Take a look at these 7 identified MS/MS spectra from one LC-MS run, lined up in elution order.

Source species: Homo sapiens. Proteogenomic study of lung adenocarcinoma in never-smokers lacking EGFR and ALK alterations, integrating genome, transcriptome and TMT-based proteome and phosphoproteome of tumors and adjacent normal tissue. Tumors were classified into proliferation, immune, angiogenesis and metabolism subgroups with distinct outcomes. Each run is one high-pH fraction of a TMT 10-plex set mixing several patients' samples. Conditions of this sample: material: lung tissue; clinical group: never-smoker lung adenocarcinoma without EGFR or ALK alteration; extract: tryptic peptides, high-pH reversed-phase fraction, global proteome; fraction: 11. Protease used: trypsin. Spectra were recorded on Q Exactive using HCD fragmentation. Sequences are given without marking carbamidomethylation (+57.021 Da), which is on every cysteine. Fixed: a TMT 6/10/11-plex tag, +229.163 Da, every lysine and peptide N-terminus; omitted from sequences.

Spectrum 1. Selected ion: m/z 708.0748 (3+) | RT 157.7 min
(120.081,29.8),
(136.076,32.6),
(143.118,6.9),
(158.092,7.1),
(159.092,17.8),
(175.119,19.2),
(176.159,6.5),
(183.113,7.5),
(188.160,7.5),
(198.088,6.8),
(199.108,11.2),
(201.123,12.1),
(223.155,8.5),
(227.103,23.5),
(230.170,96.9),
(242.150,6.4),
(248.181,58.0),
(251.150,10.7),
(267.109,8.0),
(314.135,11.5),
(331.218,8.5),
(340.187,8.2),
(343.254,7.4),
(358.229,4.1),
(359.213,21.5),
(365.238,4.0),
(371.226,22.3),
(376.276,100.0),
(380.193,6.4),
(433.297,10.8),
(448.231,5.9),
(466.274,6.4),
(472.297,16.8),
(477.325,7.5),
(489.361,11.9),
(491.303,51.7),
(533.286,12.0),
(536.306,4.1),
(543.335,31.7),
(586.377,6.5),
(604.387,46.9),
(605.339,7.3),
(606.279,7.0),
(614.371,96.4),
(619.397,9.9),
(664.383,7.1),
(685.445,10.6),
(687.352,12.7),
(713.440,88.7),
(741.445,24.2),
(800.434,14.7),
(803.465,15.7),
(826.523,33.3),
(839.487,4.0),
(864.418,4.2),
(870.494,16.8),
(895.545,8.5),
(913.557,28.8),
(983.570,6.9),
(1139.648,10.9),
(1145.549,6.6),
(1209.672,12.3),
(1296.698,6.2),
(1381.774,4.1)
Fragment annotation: 376.276 = y1 +K | 491.303 = y2 +D | 604.387 = y3 +L | 741.445 = y4 +H | 371.226 = y4^2 | 870.494 = y5 +E | 983.570 = y6 +L | 1209.672 = y8 +PE | 605.339 = y8^2 | 1296.698 = y9 +S | 359.213 = b1 +E | 472.297 = b2 +I | 543.335 = b3 +A | 614.371 = b4 +A | 713.440 = b5 +V | 826.523 = b6 +I | 913.557 = b7 +S | 1139.648 = b9 +PE | 1381.774 = b11 +LE | 586.377 = y3-H2O | 895.545 = b7-H2O | 331.218 = a1 | 685.445 = a5 | 183.113 = int(IS-H2O) | 199.108 = int(PE-CO) | 201.123 = int(IS) | 223.155 = int(HL-CO) | 227.103 = int(PE) | 242.150 = int(AAV) | 251.150 = int(HL) | 267.109 = int(EH) | 314.135 = int(SPE) | 340.187 = int(PEL) | 380.193 = int(LEH) | 230.170 = cleaved tag
Putative peptide: EIAAVISPELEHLDK
P(correct): 99%
Other contenders: none
Chemical formula: C90[13C]8H162N20[15N]2O29; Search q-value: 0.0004

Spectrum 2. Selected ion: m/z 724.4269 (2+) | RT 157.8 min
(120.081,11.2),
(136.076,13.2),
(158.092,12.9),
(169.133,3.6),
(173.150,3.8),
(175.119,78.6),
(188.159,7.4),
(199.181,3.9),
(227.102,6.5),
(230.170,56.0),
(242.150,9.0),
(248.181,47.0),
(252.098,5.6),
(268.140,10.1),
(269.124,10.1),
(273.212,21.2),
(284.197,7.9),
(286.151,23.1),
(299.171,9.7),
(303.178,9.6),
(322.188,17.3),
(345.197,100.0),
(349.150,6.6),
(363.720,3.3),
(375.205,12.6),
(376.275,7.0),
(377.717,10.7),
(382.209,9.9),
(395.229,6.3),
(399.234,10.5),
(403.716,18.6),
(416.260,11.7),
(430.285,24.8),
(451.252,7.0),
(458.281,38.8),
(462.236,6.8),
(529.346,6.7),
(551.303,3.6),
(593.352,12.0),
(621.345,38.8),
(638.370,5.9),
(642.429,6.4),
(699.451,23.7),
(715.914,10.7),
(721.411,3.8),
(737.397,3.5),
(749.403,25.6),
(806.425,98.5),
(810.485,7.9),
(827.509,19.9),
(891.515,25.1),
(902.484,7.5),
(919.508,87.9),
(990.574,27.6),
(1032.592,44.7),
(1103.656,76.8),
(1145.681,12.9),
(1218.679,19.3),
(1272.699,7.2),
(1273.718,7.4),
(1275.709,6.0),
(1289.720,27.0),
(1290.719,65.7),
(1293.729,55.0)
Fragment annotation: 175.119 = y1 +R | 303.178 = y2 +Q | 416.260 = y3 +L | 529.346 = y4 +L | 642.429 = y5 +L | 699.451 = y6 +G | 827.509 = y7 +Q | 990.574 = y8 +Y | 1103.656 = y9 +L | 345.197 = b1 +D | 458.281 = b2 +L | 621.345 = b3 +Y | 749.403 = b4 +Q | 806.425 = b5 +G | 919.508 = b6 +L | 1032.592 = b7 +L | 1145.681 = b8 +L | 158.092 = y1-NH3 | 286.151 = y2-NH3 | 399.234 = y3-NH3 | 810.485 = y7-NH3 | 902.484 = b6-NH3 | 430.285 = a2 | 593.352 = a3 | 721.411 = a4 | 891.515 = a6 | 715.914 = p-NH3^2 | 242.150 = int(LQ) | 284.197 = int(GLL) | 299.171 = int(QGL) | 349.150 = int(YQG) | 462.236 = int(LYQG) | 136.076 = imm. Y | 230.170 = cleaved tag
Putative peptide: DLYQGLLLQR
P(correct): 99%
Other contenders: none
Chemical formula: C63[13C]4H111N16[15N]O18; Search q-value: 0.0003

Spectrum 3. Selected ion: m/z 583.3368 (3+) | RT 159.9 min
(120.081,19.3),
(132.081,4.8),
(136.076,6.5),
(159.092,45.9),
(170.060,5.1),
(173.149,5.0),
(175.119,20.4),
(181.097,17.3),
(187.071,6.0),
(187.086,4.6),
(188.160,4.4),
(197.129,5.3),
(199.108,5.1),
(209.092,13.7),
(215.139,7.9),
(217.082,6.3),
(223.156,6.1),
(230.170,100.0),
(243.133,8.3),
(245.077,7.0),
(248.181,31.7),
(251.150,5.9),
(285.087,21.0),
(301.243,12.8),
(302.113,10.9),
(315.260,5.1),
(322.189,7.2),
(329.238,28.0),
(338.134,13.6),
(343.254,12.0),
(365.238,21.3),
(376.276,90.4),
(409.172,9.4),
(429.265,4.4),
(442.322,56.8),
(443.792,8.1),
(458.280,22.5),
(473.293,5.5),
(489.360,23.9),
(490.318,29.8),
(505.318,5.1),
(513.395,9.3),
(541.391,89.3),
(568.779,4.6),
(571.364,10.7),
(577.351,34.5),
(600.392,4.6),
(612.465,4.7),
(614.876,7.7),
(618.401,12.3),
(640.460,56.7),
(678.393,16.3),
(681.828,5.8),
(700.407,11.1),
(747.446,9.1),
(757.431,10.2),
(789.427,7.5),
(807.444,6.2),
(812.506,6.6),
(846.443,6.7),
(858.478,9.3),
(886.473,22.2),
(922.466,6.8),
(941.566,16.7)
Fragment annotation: 376.276 = y1 +K | 490.318 = y2 +N | 577.351 = y3 +S | 678.393 = y4 +T | 807.444 = y5 +E | 922.466 = y6 +D | 329.238 = b1 +V | 442.322 = b2 +L | 541.391 = b3 +V | 640.460 = b4 +V | 941.566 = b6 +WD | 473.293 = y2-NH3 | 789.427 = y5-H2O | 301.243 = a1 | 513.395 = a3 | 612.465 = a4 | 217.082 = int(DE-CO) | 245.077 = int(DE) | 302.113 = int(WD) | 159.092 = imm. W | 230.170 = cleaved tag
Putative peptide: VLVVWDETSNK
P(correct): 99%
Other contenders: none
Chemical formula: C74[13C]8H132N16[15N]2O23; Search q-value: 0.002

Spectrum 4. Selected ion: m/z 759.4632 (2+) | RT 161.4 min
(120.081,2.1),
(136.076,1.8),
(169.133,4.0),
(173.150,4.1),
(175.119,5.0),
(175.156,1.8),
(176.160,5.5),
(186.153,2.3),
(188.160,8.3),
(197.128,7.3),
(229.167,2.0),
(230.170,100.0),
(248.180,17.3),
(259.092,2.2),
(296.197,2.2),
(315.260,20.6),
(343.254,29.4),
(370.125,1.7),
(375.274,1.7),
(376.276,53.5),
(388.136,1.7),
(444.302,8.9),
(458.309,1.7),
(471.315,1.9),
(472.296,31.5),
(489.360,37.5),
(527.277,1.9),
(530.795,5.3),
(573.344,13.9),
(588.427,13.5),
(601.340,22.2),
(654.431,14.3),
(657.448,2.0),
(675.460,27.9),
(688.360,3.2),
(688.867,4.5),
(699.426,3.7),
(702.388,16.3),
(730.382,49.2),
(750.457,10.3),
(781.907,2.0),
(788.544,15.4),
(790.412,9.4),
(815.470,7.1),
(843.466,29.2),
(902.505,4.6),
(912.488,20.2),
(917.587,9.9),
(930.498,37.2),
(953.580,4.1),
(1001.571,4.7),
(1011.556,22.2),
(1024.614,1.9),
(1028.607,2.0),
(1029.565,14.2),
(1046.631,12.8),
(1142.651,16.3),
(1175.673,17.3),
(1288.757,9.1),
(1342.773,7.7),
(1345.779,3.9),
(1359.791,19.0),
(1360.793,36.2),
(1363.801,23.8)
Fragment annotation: 376.276 = y1 +K | 489.360 = y2 +L | 588.427 = y3 +V | 675.460 = y4 +S | 788.544 = y5 +L | 917.587 = y6 +E | 1046.631 = y7 +E | 1175.673 = y8 +E | 343.254 = b1 +L | 472.296 = b2 +E | 601.340 = b3 +E | 730.382 = b4 +E | 843.466 = b5 +L | 930.498 = b6 +S | 1029.565 = b7 +V | 1142.651 = b8 +L | 657.448 = y4-H2O | 912.488 = b6-H2O | 1011.556 = b7-H2O | 315.260 = a1 | 444.302 = a2 | 573.344 = a3 | 702.388 = a4 | 815.470 = a5 | 902.505 = a6 | 1001.571 = a7 | 750.457 = p-H2O^2 | 259.092 = int(EE) | 370.125 = int(EEE-H2O) | 388.136 = int(EEE) | 230.170 = cleaved tag
Putative peptide: LEEELSVLK
P(correct): 99%
Other contenders: none
Chemical formula: C63[13C]8H122N12[15N]2O21; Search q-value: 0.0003

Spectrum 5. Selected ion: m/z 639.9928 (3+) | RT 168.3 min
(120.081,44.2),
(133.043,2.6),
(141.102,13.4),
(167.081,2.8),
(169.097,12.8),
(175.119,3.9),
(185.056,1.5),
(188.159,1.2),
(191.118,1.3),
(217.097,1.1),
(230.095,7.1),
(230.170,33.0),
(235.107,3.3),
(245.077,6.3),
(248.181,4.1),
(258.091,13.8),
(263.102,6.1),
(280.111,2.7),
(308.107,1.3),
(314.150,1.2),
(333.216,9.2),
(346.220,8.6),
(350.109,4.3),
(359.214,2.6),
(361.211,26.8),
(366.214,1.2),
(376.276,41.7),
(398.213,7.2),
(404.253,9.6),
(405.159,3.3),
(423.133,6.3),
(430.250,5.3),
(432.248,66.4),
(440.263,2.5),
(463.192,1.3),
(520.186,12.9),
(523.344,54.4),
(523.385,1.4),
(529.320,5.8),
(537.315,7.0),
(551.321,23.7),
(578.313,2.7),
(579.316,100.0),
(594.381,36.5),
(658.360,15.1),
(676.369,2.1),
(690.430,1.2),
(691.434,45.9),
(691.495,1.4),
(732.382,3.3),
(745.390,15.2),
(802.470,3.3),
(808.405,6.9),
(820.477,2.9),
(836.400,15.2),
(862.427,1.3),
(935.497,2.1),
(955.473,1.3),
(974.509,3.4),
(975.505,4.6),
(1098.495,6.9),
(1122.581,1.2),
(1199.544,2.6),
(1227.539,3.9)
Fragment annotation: 376.276 = y1 +K | 523.344 = y2 +F | 594.381 = y3 +A | 691.434 = y4 +P | 346.220 = y4^2 | 820.477 = y5 +E | 935.497 = y6 +D | 361.211 = b1 +M | 432.248 = b2 +A | 579.316 = b3 +F | 676.369 = b4 +P | 836.400 = b5 +C | 1098.495 = b7 +FD | 1227.539 = b8 +E | 802.470 = y5-H2O | 658.360 = b4-H2O | 333.216 = a1 | 404.253 = a2 | 551.321 = a3 | 808.405 = a5 | 1199.544 = a8 | 141.102 = int(PA-CO) | 169.097 = int(PA) | 230.095 = int(PC-CO) | 235.107 = int(FD-CO) | 245.077 = int(DE) | 258.091 = int(PC) | 263.102 = int(FD) | 280.111 = int(CF-CO) | 308.107 = int(CF) | 405.159 = int(FPC) | 423.133 = int(CFD) | 520.186 = int(PCFD) | 120.081 = imm. F | 133.043 = imm. C(cam) | 230.170 = cleaved tag
Putative peptide: MAFPCFDEPAFK
P(correct): 99%
Other contenders: none
Chemical formula: C84[13C]8H134N16[15N]2O22S2; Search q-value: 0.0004

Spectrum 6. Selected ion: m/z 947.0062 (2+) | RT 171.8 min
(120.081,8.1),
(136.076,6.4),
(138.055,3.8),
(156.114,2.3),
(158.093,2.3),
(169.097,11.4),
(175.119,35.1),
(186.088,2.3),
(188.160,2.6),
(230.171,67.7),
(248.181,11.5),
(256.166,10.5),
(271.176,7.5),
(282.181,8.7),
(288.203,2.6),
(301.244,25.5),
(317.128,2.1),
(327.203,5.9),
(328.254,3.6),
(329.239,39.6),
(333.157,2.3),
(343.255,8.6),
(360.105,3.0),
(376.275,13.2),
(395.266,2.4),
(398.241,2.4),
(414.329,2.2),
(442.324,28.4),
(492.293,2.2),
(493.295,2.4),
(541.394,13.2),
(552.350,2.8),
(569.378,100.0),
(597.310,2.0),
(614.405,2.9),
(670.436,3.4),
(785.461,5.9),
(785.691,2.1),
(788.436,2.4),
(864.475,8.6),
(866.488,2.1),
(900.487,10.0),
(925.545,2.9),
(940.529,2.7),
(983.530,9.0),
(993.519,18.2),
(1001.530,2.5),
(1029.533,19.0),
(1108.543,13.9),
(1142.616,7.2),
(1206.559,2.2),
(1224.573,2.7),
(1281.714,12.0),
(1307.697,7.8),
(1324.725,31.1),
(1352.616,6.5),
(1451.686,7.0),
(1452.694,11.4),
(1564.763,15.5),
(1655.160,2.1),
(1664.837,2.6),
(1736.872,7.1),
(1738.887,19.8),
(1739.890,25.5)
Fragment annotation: 175.119 = y1 +R | 288.203 = y2 +I | 492.293 = y4 +GF | 864.475 = y7 +IMQ | 993.519 = y8 +E | 1108.543 = y9 +D | 1352.616 = y11 +ED | 1451.686 = y12 +V | 1564.763 = y13 +L | 329.239 = b1 +V | 442.324 = b2 +L | 541.394 = b3 +V | 670.436 = b4 +E | 785.461 = b5 +D | 900.487 = b6 +D | 1029.533 = b7 +E | 1142.616 = b8 +I | 158.093 = y1-NH3 | 271.176 = y2-NH3 | 301.244 = a1 | 414.329 = a2 | 1001.530 = a7 | 317.128 = int(MQG) | 333.157 = int(QGF) | 360.105 = int(EDD) | 120.081 = imm. F | 230.171 = cleaved tag | 1452.694 = y12 M+1
Putative peptide: VLVEDDEIMQGFIR
P(correct): 99%
Other contenders: none
Chemical formula: C81[13C]4H138N19[15N]O26S; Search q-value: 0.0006

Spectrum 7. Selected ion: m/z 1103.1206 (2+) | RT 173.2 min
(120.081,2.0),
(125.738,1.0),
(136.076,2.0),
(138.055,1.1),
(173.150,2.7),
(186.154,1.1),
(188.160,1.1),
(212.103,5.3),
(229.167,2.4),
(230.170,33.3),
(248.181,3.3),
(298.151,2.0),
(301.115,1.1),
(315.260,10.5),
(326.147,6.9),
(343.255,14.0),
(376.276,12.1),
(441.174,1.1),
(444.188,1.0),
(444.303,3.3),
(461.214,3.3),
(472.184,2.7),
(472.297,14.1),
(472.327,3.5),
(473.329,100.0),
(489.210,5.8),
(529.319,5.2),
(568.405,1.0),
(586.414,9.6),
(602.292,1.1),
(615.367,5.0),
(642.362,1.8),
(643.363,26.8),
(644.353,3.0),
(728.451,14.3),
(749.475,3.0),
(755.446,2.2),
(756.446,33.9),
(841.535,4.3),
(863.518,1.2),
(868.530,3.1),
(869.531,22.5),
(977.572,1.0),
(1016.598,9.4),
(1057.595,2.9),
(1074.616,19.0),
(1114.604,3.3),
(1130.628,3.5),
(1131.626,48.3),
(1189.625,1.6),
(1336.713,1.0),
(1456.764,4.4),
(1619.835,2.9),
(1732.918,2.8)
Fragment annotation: 376.276 = y1 +K | 473.329 = y2 +P | 586.414 = y3 +L | 749.475 = y4 +Y | 863.518 = y5 +N | 977.572 = y6 +N | 1074.616 = y7 +P | 1336.713 = y9 +FD | 343.255 = b1 +I | 472.297 = b2 +E | 529.319 = b3 +G | 643.363 = b4 +N | 756.446 = b5 +L | 869.531 = b6 +I | 1016.598 = b7 +F | 1131.626 = b8 +D | 1456.764 = b11 +PNN | 1619.835 = b12 +Y | 1732.918 = b13 +L | 568.405 = y3-H2O | 1057.595 = y7-NH3 | 1114.604 = b8-NH3 | 315.260 = a1 | 444.303 = a2 | 615.367 = a4 | 728.451 = a5 | 841.535 = a6 | 212.103 = int(PN) | 301.115 = int(EGN) | 326.147 = int(PNN) | 441.174 = int(DPNN) | 489.210 = int(PNNY) | 602.292 = int(PNNYL) | 120.081 = imm. F | 136.076 = imm. Y | 230.170 = cleaved tag
Putative peptide: IEGNLIFDPNNYLPK
P(correct): 99%
Other contenders: none
Chemical formula: C97[13C]8H163N21[15N]2O28; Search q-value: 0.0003